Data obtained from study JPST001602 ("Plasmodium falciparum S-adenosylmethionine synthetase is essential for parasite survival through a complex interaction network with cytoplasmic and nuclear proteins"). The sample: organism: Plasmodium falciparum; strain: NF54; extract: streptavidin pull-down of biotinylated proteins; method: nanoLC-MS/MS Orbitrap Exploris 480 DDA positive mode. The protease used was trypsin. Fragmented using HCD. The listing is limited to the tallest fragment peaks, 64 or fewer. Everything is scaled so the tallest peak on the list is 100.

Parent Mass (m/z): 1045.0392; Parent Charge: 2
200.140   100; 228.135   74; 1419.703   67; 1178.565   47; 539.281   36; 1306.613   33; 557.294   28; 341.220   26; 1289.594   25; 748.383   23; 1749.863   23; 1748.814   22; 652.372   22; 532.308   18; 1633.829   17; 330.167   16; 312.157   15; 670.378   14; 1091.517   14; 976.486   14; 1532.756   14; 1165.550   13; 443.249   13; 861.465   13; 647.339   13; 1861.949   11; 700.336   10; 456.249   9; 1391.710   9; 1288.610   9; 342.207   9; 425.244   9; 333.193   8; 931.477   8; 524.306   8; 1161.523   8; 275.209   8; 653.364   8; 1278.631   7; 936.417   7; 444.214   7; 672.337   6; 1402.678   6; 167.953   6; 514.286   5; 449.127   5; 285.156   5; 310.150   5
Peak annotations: y2 +KK at 275.209, y4 +EQ at 532.308, y5 +D at 647.339, y6 +T at 748.383, y7 +I at 861.465, y8 +D at 976.486, y9 +D at 1091.517, y10 +S at 1178.565, y11 +Q at 1306.613, y12 +L at 1419.703, y13 +I at 1532.756, y14 +T at 1633.829, y16 +ID at 1861.949, y16++ at 931.477, b2 +NI at 228.135, b3 +I at 341.220, b4 +D at 456.249, b5 +T at 557.294, b6 +I at 670.378, y10-NH3 at 1161.523, y11-H2O at 1288.610, y11-NH3 at 1289.594, y12-NH3 at 1402.678, b5-H2O at 539.281, b6-H2O at 652.372, a2 at 200.140, int. IDT-H2O at 312.157, int. IDT at 330.167, int. IIDT at 443.249
Ranking: {"NIIDTILQSDDITDEQKK": "very strong, 99%"}
Chemical formula: C88H149N23O35 | Precursor error: +2.5 ppm | Intensity explained: 80% | Bond coverage: 14 of 17 | Observed mass: 2088.064 Da